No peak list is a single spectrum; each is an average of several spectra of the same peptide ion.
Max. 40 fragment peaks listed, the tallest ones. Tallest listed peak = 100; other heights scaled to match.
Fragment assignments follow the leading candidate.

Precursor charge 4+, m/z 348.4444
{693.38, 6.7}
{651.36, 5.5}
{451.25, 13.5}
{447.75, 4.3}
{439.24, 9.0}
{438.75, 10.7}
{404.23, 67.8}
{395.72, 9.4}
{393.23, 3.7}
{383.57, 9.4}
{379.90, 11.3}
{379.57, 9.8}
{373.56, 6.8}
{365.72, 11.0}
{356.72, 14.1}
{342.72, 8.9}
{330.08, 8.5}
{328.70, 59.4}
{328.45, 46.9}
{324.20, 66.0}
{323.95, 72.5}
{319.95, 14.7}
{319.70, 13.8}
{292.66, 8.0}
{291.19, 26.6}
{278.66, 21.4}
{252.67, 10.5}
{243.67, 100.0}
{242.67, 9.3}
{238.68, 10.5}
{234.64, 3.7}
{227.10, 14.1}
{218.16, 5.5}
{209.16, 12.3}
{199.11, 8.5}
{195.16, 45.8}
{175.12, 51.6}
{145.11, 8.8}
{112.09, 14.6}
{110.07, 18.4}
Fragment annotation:
| m/z | ion |
|---|---|
| 243.67 | b_2-H3PO4²⁺ |
| 323.95 | prec-H3PO4⁴⁺ |
| 404.23 | y_6²⁺ |
| 324.20 | prec-H3PO4⁴⁺+i |
| 175.12 | y_1 |
| 291.19 | y_4²⁺ |
| 110.07 | imm. H |
| 112.09 | imm. R-NH3 |
| 227.10 | int(PE) |
| 356.72 | b_4-H3PO4²⁺ |
| 451.25 | y_3-NH3 |
| 209.16 | b_1²⁺ |
| 438.75 | y_7-H3PO4²⁺ |
| 395.72 | y_6-NH3²⁺ |
| 439.24 | y_7-H3PO4²⁺+i |
| 145.11 | cleaved tag |
| 199.11 | int(PE-CO) |
| 292.66 | b_2²⁺ |
| 693.38 | y_5-NH3 |
| 234.64 | y_3²⁺ |
Putative peptide: [+144.1021]-K[+144.1021]S[+79.9663]PEIHRR - 0.80

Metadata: The material is from Mus musculus. Frag. method: HCD.